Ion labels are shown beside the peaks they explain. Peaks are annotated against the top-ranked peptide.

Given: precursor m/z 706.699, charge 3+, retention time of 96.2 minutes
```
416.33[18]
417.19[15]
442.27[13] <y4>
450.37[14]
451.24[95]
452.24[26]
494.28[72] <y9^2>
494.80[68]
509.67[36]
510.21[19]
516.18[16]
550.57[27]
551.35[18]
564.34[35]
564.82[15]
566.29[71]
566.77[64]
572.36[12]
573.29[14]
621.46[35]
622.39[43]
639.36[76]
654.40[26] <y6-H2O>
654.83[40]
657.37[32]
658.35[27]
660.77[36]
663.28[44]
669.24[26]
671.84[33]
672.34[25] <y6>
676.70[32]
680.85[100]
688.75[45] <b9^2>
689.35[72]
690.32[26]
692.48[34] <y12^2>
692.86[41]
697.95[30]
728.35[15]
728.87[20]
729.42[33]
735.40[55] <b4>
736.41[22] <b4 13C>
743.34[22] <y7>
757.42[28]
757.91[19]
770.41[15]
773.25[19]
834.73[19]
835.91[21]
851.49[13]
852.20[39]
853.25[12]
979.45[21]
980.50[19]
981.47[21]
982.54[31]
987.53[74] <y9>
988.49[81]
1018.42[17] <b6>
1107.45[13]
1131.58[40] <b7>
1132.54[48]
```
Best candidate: [TMTpro]-DDVTPWLPFADDPAVR
Assignment confidence: 0.90
Alternatives: nothing close
Modified residues: a TMTpro tag on the N-terminus
Matched intensity: 20%
Backbone bonds with an ion: 6 of 15
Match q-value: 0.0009
Source protein: Alpha-glucosidase/glycosyl hydrolase (KY5_0699, A0A291Q2K4)
Residues: 420-435
Organism: Streptomyces formicae
Observed mass: 2117.075 Da

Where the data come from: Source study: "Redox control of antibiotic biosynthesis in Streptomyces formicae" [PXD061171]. Species sampled: Streptomyces formicae. The sample: material: whole-cell biomass; medium: SFM agar; time: 5 days growth. The digest was prepared with trypsin. Recorded with CID fragmentation (instrument: Orbitrap Eclipse). Low-resolution MS/MS; allow 0.5 m/z on fragment masses.